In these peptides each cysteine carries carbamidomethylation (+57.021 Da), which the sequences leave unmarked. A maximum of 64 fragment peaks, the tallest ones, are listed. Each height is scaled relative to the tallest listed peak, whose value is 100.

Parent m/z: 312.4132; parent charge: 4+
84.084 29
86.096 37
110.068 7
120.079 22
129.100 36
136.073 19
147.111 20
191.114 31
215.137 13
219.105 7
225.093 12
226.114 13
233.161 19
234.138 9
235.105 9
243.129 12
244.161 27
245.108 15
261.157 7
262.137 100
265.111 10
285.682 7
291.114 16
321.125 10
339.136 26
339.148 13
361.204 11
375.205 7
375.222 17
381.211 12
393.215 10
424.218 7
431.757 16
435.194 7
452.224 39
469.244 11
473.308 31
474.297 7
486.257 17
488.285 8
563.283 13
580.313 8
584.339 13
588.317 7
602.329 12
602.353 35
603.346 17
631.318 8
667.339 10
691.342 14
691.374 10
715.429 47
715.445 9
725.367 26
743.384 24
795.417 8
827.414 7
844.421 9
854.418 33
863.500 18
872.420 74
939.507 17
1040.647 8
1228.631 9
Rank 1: HSNIKYELDK
Confidence: high, 99%
Elemental formula: C55H87N15O18 | Calculated monoisotopic mass: 1245.6354 Da | Precursor error: -9.3 ppm | Backbone bonds with an ion: 8 of 9 | Precursor neutral mass: 1245.624 Da | Order taken from the database: H1-S2
Fragment matches: 86.096 (immonium L/I); 110.068 (immonium H); 129.100 (y1-H2O); 136.073 (immonium Y); 147.111 (y1); 225.093 (b2); 245.108 (y2-NH3); 262.137 (y2); 321.125 (b3-H2O); 339.136 (b3); 375.222 (y3); 435.194 (b4-NH3); 452.224 (b4); 486.257 (y4-H2O); 563.283 (b5-NH3); 580.313 (b5); 667.339 (y5); 725.367 (b6-H2O); 743.384 (b6); 795.417 (y6); 844.421 (a7); 854.418 (b7-H2O); 872.420 (b7)

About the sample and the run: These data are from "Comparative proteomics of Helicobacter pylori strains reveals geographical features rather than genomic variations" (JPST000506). Recorded for this sample: organism: Helicobacter pylori. Proteolysis was carried out with trypsin.